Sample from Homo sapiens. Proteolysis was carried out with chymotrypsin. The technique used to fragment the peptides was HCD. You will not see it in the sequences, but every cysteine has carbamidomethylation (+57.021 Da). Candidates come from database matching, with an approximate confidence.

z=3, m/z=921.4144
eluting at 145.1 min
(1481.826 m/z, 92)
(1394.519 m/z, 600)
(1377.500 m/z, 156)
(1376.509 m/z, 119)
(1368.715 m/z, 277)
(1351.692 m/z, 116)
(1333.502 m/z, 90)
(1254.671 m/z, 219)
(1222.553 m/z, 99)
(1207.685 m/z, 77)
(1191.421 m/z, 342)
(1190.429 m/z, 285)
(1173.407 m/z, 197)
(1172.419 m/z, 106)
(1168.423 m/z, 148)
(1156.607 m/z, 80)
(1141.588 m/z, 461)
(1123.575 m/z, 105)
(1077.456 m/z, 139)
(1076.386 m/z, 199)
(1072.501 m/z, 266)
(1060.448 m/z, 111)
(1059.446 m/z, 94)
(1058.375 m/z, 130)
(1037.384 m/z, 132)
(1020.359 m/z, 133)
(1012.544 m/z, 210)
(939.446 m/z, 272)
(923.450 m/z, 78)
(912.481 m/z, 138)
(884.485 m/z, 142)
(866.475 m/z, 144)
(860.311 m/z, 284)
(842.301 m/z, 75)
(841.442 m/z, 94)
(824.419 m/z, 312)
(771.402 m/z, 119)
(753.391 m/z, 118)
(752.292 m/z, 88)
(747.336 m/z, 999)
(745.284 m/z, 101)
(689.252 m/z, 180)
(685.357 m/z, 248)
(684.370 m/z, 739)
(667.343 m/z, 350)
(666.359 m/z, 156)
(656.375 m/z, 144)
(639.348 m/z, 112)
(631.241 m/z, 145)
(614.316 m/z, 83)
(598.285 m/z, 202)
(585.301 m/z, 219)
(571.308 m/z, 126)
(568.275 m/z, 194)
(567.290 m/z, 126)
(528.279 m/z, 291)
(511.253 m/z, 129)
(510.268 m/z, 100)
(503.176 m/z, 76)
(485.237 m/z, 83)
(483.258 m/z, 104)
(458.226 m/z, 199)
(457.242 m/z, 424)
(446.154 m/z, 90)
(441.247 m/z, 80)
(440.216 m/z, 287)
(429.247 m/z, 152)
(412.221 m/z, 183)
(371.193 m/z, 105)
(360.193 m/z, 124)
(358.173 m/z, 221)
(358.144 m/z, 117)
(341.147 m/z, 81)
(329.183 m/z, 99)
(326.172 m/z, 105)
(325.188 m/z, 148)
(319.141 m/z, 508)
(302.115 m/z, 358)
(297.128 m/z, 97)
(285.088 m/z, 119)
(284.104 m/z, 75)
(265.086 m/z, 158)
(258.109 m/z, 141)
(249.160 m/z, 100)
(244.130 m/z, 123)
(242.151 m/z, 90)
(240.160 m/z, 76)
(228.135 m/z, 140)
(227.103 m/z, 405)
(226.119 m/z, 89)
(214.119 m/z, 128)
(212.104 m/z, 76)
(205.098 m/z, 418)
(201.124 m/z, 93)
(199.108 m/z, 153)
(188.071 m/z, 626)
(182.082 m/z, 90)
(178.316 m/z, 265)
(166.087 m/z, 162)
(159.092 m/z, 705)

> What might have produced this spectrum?
SGVNVAGVSLQELNPEMGTDNDSENW
Probability: 0.99

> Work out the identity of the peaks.
m/z 684.370: b8
m/z 159.092: imm. W
m/z 1394.519: y12
m/z 319.141: y2
m/z 1141.588: b12
m/z 457.242: b5
m/z 205.098: y1
m/z 227.103: int PE
m/z 302.115: y2-NH3
m/z 667.343: b8-NH3
m/z 528.279: b6
m/z 440.216: b5-NH3
m/z 1368.715: b14
m/z 358.173: b4
m/z 585.301: b7
m/z 1254.671: b13
m/z 1012.544: b11
m/z 458.226: int SLQE
m/z 568.275: b7-NH3
m/z 666.359: b8-H2O
m/z 1377.500: y12-NH3
m/z 199.108: int PE-CO
m/z 429.247: a5
m/z 1168.423: y10
m/z 325.188: int LNP
m/z 631.241: int PEMGTD
m/z 866.475: b10-H2O
m/z 656.375: a8
m/z 884.485: b10
m/z 258.109: int QE
m/z 228.135: int LN
m/z 1020.359: y9-NH3
m/z 1037.384: y9
m/z 511.253: b6-NH3
m/z 214.119: int VN
m/z 567.290: b7-H2O
m/z 244.130: b3
m/z 1376.509: y12-H2O
m/z 771.402: b9
m/z 753.391: b9-H2O
m/z 358.144: int PEM
m/z 1351.692: b14-NH3
m/z 371.193: int LQE
m/z 1123.575: b12-H2O
m/z 510.268: b6-H2O
m/z 329.183: int SLQ
m/z 201.124: int SL
m/z 446.154: int TDND
m/z 242.151: int LQ
m/z 226.119: b3-H2O
m/z 485.237: int QELN
m/z 341.147: b4-NH3
m/z 212.104: int NP